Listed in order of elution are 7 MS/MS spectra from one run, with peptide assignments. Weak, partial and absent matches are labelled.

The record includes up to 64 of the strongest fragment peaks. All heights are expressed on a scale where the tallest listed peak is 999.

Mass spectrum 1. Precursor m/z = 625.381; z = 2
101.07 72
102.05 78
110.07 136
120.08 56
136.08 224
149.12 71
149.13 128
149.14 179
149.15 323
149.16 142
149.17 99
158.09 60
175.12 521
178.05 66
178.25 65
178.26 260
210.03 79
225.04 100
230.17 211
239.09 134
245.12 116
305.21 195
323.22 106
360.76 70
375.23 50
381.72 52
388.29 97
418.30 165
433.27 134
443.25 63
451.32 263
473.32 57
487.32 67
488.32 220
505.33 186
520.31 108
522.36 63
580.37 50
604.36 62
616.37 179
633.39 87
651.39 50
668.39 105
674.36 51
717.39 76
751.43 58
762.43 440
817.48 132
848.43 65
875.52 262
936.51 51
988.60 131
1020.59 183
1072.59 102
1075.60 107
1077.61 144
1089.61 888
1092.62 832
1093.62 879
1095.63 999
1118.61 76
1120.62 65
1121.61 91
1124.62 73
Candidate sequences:
  [TMTpro]-QSLEIISR | 0.90
Calculated monoisotopic mass: 1248.7362 Da
Matched intensity: 25%
Peak identities:
101.07 72 imm. Q
102.05 78 imm. E
110.07 136 ?
120.08 56 ?
136.08 224 ?
149.12 71 ?
149.13 128 ?
149.14 179 ?
149.15 323 ?
149.16 142 ?
149.17 99 ?
158.09 60 y1-NH3
175.12 521 y1
178.05 66 ?
178.25 65 ?
178.26 260 ?
210.03 79 ?
225.04 100 ?
230.17 211 ?
239.09 134 ?
245.12 116 y2-NH3
305.21 195 whole tag
323.22 106 ?
360.76 70 ?
375.23 50 y3
381.72 52 ?
388.29 97 ?
418.30 165 ?
433.27 134 b1
443.25 63 int. SLEI
451.32 263 ?
473.32 57 ?
487.32 67 ?
488.32 220 y4
505.33 186 ?
520.31 108 b2
522.36 63 ?
580.37 50 ?
604.36 62 ?
616.37 179 prec-H2O^2
633.39 87 b3
651.39 50 ?
668.39 105 ?
674.36 51 ?
717.39 76 ?
751.43 58 ?
762.43 440 b4
817.48 132 y7
848.43 65 ?
875.52 262 b5
936.51 51 ?
988.60 131 b6
1020.59 183 ?
1072.59 102 ?
1075.60 107 ?
1077.61 144 ?
1089.61 888 ?
1092.62 832 ?
1093.62 879 ?
1095.63 999 ?
1118.61 76 ?
1120.62 65 ?
1121.61 91 ?
1124.62 73 ?

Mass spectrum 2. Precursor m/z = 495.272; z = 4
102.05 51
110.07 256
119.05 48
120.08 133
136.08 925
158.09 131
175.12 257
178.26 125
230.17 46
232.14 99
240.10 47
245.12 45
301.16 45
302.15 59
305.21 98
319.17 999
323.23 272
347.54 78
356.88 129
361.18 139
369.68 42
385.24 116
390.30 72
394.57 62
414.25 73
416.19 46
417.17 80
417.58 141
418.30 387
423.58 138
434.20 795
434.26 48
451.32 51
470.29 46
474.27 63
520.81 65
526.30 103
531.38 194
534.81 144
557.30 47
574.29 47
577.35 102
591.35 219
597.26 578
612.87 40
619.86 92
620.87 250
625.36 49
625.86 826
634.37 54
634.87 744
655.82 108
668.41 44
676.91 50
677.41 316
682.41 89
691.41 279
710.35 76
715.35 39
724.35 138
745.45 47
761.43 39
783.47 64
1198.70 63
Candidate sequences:
  [TMTpro]-LIHDRELSLYDGSR | 0.99
Calculated monoisotopic mass: 1977.0604 Da
Matched intensity: 74%
Peak identities:
102.05 51 imm. E
110.07 256 imm. H
119.05 48 ?
120.08 133 ?
136.08 925 imm. Y
158.09 131 y1-NH3
175.12 257 y1
178.26 125 ?
230.17 46 ?
232.14 99 ?
240.10 47 ?
245.12 45 y2-NH3
301.16 45 y3-H2O
302.15 59 y3-NH3
305.21 98 whole tag
319.17 999 y3
323.23 272 ?
347.54 78 ?
356.88 129 b6^3
361.18 139 ?
369.68 42 ?
385.24 116 ?
390.30 72 a1
394.57 62 b7^3
414.25 73 ?
416.19 46 y4-H2O
417.17 80 y4-NH3
417.58 141 ?
418.30 387 b1
423.58 138 b8^3
434.20 795 y4
434.26 48 ?
451.32 51 ?
470.29 46 b5^2
474.27 63 ?
520.81 65 ?
526.30 103 b6-NH3^2
531.38 194 b2
534.81 144 b6^2
557.30 47 ?
574.29 47 ?
577.35 102 ?
591.35 219 b7^2
597.26 578 y5
612.87 40 ?
619.86 92 ?
620.87 250 ?
625.36 49 ?
625.86 826 b8-H2O^2
634.37 54 ?
634.87 744 b8^2
655.82 108 y11^2
668.41 44 ?
676.91 50 ?
677.41 316 ?
682.41 89 b9-H2O^2
691.41 279 b9^2
710.35 76 y6
715.35 39 y12-H2O^2
724.35 138 y12^2
745.45 47 ?
761.43 39 ?
783.47 64 b4
1198.70 63 ?

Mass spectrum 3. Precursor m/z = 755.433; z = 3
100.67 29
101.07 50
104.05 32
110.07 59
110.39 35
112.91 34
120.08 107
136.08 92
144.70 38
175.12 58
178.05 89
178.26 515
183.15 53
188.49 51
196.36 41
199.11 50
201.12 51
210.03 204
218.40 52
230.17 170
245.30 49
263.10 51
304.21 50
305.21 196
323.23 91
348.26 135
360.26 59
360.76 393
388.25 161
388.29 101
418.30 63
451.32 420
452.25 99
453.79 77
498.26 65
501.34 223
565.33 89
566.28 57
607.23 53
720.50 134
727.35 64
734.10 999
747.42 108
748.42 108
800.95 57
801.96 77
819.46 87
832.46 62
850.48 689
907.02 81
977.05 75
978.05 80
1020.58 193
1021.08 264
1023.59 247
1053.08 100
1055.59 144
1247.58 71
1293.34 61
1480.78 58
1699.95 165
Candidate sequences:
  [TMTpro]-M[Oxidation]LPPEIELDADLRK[TMTpro] | 0.99
Calculated monoisotopic mass: 2263.2743 Da
Matched intensity: 47%
Peak identities:
100.67 29 ?
101.07 50 ?
104.05 32 imm. M
110.07 59 ?
110.39 35 ?
112.91 34 ?
120.08 107 ?
136.08 92 ?
144.70 38 ?
175.12 58 ?
178.05 89 ?
178.26 515 ?
183.15 53 ?
188.49 51 ?
196.36 41 ?
199.11 50 ?
201.12 51 ?
210.03 204 ?
218.40 52 ?
230.17 170 ?
245.30 49 ?
263.10 51 ?
304.21 50 y2^2
305.21 196 whole tag
323.23 91 ?
348.26 135 ?
360.26 59 ?
360.76 393 y3^2
388.25 161 ?
388.29 101 ?
418.30 63 ?
451.32 420 y1
452.25 99 b1
453.79 77 y5^2
498.26 65 ?
501.34 223 b2-CH4SO
565.33 89 b2
566.28 57 int. PPEIE
607.23 53 ?
720.50 134 y3
727.35 64 ?
734.10 999 prec-CH4SO^3
747.42 108 ?
748.42 108 ?
800.95 57 ?
801.96 77 y11^2
819.46 87 ?
832.46 62 ?
850.48 689 y12^2
907.02 81 y13^2
977.05 75 ?
978.05 80 ?
1020.58 193 ?
1021.08 264 ?
1023.59 247 ?
1053.08 100 ?
1055.59 144 ?
1247.58 71 ?
1293.34 61 ?
1480.78 58 b11-CH4SO
1699.95 165 y12

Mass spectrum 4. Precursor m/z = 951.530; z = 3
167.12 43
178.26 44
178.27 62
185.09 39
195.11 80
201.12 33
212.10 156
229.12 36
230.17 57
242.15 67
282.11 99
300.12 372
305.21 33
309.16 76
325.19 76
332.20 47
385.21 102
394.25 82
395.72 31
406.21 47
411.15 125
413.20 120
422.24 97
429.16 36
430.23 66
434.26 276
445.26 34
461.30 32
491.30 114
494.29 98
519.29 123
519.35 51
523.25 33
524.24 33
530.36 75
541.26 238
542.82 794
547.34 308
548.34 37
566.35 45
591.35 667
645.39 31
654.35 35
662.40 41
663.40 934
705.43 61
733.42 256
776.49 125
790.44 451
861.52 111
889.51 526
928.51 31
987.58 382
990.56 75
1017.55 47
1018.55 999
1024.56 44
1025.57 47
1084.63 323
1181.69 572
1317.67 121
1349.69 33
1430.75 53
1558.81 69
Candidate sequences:
  [TMTpro]-EIWGVEPSDLQIPPPNLPK[TMTpro]D | 0.99
Calculated monoisotopic mass: 2851.5617 Da
Matched intensity: 90%
Peak identities:
167.12 43 int. PP-CO
178.26 44 ?
178.27 62 ?
185.09 39 int. PS
195.11 80 int. PP
201.12 33 int. VE-CO
212.10 156 int. PN
229.12 36 int. VE
230.17 57 ?
242.15 67 int. LQ
282.11 99 int. PSD-H2O
300.12 372 int. PSD
305.21 33 whole tag
309.16 76 int. PPN
325.19 76 int. PNL
332.20 47 y3^2
385.21 102 ?
394.25 82 ?
395.72 31 ?
406.21 47 int. PPPN
411.15 125 ?
413.20 120 int. VEPS
422.24 97 int. PPNL
429.16 36 int. EPSD
430.23 66 ?
434.26 276 b1
445.26 34 ?
461.30 32 ?
491.30 114 ?
494.29 98 y6^2
519.29 123 int. PPPNL
519.35 51 a2
523.25 33 ?
524.24 33 ?
530.36 75 int. PK[TMTpro]
541.26 238 int. PSDLQ
542.82 794 y7^2
547.34 308 b2
548.34 37 y2-H2O
566.35 45 y2
591.35 667 y8^2
645.39 31 y3-H2O
654.35 35 int. PSDLQI
662.40 41 ?
663.40 934 y3
705.43 61 a3
733.42 256 b3
776.49 125 y4
790.44 451 b4
861.52 111 a5
889.51 526 b5
928.51 31 ?
987.58 382 y6
990.56 75 a6
1017.55 47 ?
1018.55 999 b6
1024.56 44 ?
1025.57 47 ?
1084.63 323 y7
1181.69 572 y8
1317.67 121 b9
1349.69 33 ?
1430.75 53 b10
1558.81 69 b11

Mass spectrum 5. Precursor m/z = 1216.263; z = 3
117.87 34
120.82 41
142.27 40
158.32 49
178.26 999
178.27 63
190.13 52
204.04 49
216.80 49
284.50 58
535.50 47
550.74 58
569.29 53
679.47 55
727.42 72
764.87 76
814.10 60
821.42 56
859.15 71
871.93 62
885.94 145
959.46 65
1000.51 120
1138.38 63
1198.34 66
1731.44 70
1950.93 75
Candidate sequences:
  [TMTpro]-QFRPPMGSYC[Carbamidomethyl]LEFPAGFIEDGESPEAAALR | 0.60
Peak identities:
117.87 34 ?
120.82 41 ?
142.27 40 ?
158.32 49 ?
178.26 999 ?
178.27 63 ?
190.13 52 ?
204.04 49 ?
216.80 49 ?
284.50 58 ?
535.50 47 ?
550.74 58 ?
569.29 53 ?
679.47 55 ?
727.42 72 y7
764.87 76 b10^2
814.10 60 ?
821.42 56 b11^2
859.15 71 ?
871.93 62 ?
885.94 145 b12^2
959.46 65 b13^2
1000.51 120 y10
1138.38 63 ?
1198.34 66 ?
1731.44 70 ?
1950.93 75 ?

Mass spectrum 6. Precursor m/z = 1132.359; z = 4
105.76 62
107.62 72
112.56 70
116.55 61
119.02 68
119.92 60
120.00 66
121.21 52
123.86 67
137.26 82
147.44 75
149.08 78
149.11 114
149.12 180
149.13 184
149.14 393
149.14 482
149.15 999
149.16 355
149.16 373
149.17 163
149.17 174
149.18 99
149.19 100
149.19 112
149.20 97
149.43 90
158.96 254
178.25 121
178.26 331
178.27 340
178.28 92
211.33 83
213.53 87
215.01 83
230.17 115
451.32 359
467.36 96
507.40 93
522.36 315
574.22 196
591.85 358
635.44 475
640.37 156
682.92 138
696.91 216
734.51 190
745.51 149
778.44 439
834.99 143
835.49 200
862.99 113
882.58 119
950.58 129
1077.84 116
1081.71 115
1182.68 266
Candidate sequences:
  [TMTpro]-LTLLHNGEPLYIPVTQEPAPMTEDLLEEQSEVLAK[TMTpro] | 0.90
Calculated monoisotopic mass: 4525.4163 Da
Matched intensity: 35%
Peak identities:
105.76 62 ?
107.62 72 ?
112.56 70 ?
116.55 61 ?
119.02 68 ?
119.92 60 ?
120.00 66 ?
121.21 52 ?
123.86 67 ?
137.26 82 ?
147.44 75 ?
149.08 78 ?
149.11 114 ?
149.12 180 ?
149.13 184 ?
149.14 393 ?
149.14 482 ?
149.15 999 ?
149.16 355 ?
149.16 373 ?
149.17 163 ?
149.17 174 ?
149.18 99 ?
149.19 100 ?
149.19 112 ?
149.20 97 ?
149.43 90 ?
158.96 254 ?
178.25 121 ?
178.26 331 ?
178.27 340 ?
178.28 92 ?
211.33 83 ?
213.53 87 ?
215.01 83 ?
230.17 115 ?
451.32 359 y1
467.36 96 ?
507.40 93 ?
522.36 315 y2
574.22 196 int. PMTED
591.85 358 b8^2
635.44 475 y3
640.37 156 b9^2
682.92 138 ?
696.91 216 b10^2
734.51 190 y4
745.51 149 b4
778.44 439 b11^2
834.99 143 b12^2
835.49 200 b12^2 isotope
862.99 113 ?
882.58 119 b5
950.58 129 y6
1077.84 116 ?
1081.71 115 ?
1182.68 266 b8

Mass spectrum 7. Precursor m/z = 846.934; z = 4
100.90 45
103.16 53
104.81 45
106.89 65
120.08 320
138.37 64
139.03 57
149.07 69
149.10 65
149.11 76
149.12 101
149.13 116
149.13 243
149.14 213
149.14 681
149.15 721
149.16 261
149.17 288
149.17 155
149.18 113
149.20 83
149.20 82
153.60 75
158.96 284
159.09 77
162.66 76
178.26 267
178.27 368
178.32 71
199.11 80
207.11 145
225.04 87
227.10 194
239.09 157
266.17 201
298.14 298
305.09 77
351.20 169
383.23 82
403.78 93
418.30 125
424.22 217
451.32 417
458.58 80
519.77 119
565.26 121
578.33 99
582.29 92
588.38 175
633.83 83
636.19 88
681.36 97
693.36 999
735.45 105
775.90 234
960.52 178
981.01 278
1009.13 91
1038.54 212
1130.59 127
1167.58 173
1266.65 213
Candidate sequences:
  [TMTpro]-IC[Carbamidomethyl]DPGLTSFEPEALGNLVEGMDFHK[TMTpro] | 0.99
Calculated monoisotopic mass: 3383.7027 Da
Matched intensity: 39%
Peak identities:
100.90 45 ?
103.16 53 ?
104.81 45 ?
106.89 65 ?
120.08 320 imm. F
138.37 64 ?
139.03 57 ?
149.07 69 ?
149.10 65 ?
149.11 76 ?
149.12 101 ?
149.13 116 ?
149.13 243 ?
149.14 213 ?
149.14 681 ?
149.15 721 ?
149.16 261 ?
149.17 288 ?
149.17 155 ?
149.18 113 ?
149.20 83 ?
149.20 82 ?
153.60 75 ?
158.96 284 ?
159.09 77 ?
162.66 76 ?
178.26 267 ?
178.27 368 ?
178.32 71 ?
199.11 80 ?
207.11 145 ?
225.04 87 ?
227.10 194 ?
239.09 157 ?
266.17 201 ?
298.14 298 int. PEA
305.09 77 ?
351.20 169 ?
383.23 82 ?
403.78 93 ?
418.30 125 b1
424.22 217 ?
451.32 417 y1
458.58 80 ?
519.77 119 y6^2
565.26 121 ?
578.33 99 b2
582.29 92 int. PEALGN
588.38 175 y2
633.83 83 y8^2
636.19 88 ?
681.36 97 y9-H2O^2
693.36 999 b3
735.45 105 y3
775.90 234 y11^2
960.52 178 b6
981.01 278 y15^2
1009.13 91 ?
1038.54 212 y6
1130.59 127 b8-H2O
1167.58 173 y7
1266.65 213 y8

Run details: Sample organism: Mus musculus. Heart tissue was minced, homogenized and lysed in 9 M urea, 50 mM Tris pH 8 with phosphatase and protease inhibitors. LC-MS/MS was run on an Orbitrap Fusion Lumos. Experimental condition: material: heart. Digestion enzyme: trypsin. The peptide ions were fragmented by HCD; the mass spectrometer was Orbitrap Fusion Lumos.